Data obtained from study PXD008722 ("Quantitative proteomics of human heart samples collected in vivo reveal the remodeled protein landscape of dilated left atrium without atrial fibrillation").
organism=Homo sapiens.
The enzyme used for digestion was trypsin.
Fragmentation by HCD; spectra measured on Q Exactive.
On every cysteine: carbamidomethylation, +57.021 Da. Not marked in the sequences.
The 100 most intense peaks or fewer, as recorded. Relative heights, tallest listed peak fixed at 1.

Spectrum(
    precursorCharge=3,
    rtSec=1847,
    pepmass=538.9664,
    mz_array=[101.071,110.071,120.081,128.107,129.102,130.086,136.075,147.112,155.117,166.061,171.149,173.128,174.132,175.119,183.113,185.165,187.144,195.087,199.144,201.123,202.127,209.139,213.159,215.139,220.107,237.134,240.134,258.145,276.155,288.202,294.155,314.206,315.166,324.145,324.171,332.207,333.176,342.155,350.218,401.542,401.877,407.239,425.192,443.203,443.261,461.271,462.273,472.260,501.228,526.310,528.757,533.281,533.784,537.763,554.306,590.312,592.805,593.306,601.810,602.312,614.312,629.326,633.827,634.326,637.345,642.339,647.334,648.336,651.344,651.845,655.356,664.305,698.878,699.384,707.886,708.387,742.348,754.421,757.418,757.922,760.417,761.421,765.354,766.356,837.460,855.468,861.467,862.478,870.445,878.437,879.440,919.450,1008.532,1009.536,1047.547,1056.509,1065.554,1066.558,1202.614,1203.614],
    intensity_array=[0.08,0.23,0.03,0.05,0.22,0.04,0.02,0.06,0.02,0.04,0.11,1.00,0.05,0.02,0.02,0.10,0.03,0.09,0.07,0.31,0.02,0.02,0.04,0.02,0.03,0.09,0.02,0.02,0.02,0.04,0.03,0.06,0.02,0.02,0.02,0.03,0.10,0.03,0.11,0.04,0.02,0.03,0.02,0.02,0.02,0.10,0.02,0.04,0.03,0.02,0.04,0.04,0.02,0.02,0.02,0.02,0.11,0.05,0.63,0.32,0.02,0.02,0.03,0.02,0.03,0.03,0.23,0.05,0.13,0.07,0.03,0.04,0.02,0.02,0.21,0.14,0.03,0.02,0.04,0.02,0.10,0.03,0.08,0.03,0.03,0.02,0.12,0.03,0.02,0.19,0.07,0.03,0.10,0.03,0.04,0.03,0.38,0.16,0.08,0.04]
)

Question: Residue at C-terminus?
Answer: K, that is, lysine.

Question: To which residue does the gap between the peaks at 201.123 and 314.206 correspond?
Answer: The residue mass of leucine or isoleucine (L/I) is 113.084, which matches the gap of 113.083.

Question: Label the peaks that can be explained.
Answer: 147.112 [y1 +K] | 276.155 [y2 +E] | 333.176 [y3 +G] | 461.271 [y4 +K] | 590.312 [y5 +E] | 647.334 [y6 +G] | 324.171 [y6^2+] | 760.417 [y7 +L] | 861.467 [y8 +T] | 1008.532 [y9 +F] | 1065.554 [y10 +G] | 533.281 [y10^2+] | 1202.614 [y11 +H] | 601.810 [y11^2+] | 651.344 [y12^2+ +V] | 707.886 [y13^2+ +I] | 472.260 [y13^3+] | 757.418 [y14^2+ +V] | 201.123 [b2 +TV] | 314.206 [b3 +I] | 754.421 [b7] | 855.468 [b8 +T] | 129.102 [y1-H2O] | 130.086 [y1-NH3] | 258.145 [y2-H2O] | 315.166 [y3-H2O] | 443.261 [y4-H2O] | 629.326 [y6-H2O] | 1047.547 [y10-H2O] | 592.805 [y11-H2O^2+] | 642.339 [y12-H2O^2+] | 698.878 [y13-H2O^2+] | 183.113 [b2-H2O] | 837.460 [b8-H2O] | 173.128 [a2] | 185.165 [internal VI-CO] | 187.144 [internal TL-CO] | 195.087 [internal HG] | 209.139 [internal VH-CO] | 213.159 [internal VI] | 215.139 [internal TL] | 237.134 [internal VH] | 294.155 [internal VHG] | 342.155 [internal HGF] | 350.218 [internal IVH] | 407.239 [internal IVHG] | 443.203 [internal HGFT] | 110.071 [immonium H] | 120.081 [immonium F] | 174.132 [a2 isotope] | 202.127 [b2 isotope] | 462.273 [y4 isotope] | 533.784 [y10^2+ isotope] | 593.306 [y11-H2O^2+ isotope] | 602.312 [y11^2+ isotope] | 648.336 [y6 isotope] | 651.845 [y12^2+ isotope] | 699.384 [y13-H2O^2+ isotope] | 708.387 [y13^2+ isotope] | 757.922 [y14^2+ isotope] | 761.421 [y7 isotope] | 862.478 [y8 isotope] | 1009.536 [y9 isotope] | 1066.558 [y10 isotope] | 1203.614 [y11 isotope]

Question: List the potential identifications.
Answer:
1. TVIVHGFTLGEKGEK: 99%